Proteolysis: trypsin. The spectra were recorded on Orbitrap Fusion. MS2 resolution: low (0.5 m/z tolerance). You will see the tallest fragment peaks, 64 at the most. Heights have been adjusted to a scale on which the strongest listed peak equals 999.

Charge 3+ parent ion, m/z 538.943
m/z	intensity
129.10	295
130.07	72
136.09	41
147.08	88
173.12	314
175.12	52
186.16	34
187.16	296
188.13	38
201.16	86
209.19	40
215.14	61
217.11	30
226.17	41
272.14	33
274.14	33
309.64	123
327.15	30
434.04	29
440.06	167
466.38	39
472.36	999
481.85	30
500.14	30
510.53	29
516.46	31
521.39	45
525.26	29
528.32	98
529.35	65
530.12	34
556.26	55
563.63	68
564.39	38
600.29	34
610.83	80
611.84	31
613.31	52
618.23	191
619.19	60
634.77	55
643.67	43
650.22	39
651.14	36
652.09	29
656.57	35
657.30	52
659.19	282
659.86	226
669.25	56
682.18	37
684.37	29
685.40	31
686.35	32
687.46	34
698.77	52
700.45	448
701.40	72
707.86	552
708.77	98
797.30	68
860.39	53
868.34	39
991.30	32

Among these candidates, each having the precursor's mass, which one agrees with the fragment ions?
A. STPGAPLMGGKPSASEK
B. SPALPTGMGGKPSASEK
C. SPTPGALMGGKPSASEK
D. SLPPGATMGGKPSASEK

SLPPGATMGGKPSASEK (D). b and y ions matched in the spectrum: 7 for A, 9 for B, 8 for C and 11 for D.

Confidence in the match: very strong, 99%
Ions assigned:
- 129.10: y1-H2O
- 147.08: y1
- 173.12: a2
- 201.16: b2
- 309.64: y6^2
- 440.06: y14^3
- 472.36: y15^3
- 600.29: y6-H2O
- 610.83: y13^2
- 618.23: y6
- 619.19: y6+i
- 659.19: y14^2
- 707.86: y15^2
- 860.39: y9